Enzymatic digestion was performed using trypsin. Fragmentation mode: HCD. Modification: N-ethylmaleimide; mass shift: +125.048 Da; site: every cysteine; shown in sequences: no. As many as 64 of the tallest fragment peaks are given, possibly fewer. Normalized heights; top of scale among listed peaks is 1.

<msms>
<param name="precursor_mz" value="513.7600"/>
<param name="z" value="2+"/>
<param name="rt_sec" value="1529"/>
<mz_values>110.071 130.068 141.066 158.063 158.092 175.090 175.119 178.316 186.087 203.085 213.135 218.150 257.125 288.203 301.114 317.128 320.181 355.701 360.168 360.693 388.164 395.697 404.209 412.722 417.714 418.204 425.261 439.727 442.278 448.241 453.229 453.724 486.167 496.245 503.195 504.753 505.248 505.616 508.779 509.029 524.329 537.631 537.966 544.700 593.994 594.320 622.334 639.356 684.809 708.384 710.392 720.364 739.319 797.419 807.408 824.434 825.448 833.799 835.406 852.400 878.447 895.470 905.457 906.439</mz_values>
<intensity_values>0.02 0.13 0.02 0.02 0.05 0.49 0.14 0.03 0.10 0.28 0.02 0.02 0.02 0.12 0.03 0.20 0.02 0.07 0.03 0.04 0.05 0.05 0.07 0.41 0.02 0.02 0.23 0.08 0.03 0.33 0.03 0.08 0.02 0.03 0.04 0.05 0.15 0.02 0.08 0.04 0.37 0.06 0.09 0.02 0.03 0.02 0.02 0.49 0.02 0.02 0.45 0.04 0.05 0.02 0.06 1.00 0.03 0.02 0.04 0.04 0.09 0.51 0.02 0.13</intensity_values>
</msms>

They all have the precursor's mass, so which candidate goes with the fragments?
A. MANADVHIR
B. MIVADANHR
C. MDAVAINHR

Option A: MANADVHIR.

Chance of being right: 0.99
What each peak is: 110.071: imm. H; 158.092: y1-NH3; 175.090: a2; 175.119: y1; 186.087: AN internal; 203.085: b2; 257.125: ANA internal; 288.203: y2; 301.114: NAD internal; 317.128: b3; 320.181: y5++; 355.701: y6++; 360.168: a4; 388.164: b4; 404.209: y7-NH3++; 412.722: y7++; 425.261: y3; 439.727: y8-NH3++; 448.241: y8++; 486.167: b5-NH3; 503.195: b5; 504.753: prec-H2O++; 505.248: prec-NH3++; 524.329: y4; 622.334: y5-NH3; 639.356: y5; 710.392: y6; 739.319: b7; 807.408: y7-NH3; 824.434: y7; 852.400: b8; 878.447: y8-NH3; 895.470: y8